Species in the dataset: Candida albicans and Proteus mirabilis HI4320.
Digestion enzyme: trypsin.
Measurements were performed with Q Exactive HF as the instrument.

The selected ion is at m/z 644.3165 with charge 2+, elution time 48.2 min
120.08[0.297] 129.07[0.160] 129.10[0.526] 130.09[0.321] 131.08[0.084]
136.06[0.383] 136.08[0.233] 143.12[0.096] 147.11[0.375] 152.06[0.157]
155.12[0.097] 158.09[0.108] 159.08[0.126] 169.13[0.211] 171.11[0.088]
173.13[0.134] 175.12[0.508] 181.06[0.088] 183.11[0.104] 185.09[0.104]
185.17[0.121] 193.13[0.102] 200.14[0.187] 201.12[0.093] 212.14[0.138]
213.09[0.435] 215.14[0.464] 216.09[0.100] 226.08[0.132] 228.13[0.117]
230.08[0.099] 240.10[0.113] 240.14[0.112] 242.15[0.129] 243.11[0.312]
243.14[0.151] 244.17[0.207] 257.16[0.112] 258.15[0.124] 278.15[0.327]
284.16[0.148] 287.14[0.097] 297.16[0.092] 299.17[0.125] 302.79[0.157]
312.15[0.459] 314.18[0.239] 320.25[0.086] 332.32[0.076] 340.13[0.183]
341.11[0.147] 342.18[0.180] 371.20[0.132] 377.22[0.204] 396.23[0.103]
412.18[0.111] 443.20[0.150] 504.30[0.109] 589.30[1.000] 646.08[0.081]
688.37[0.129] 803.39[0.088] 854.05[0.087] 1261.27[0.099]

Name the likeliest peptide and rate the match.
  IEQNDVPDVMK [99%]

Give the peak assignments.
  147.11 y1
  278.15 y2
  377.22 y3
  589.30 y5
  688.37 y6
  803.39 y7
  243.14 b2
  129.10 y1-H2O
  130.09 y1-NH3
  215.14 a2
  443.20 int. PDVM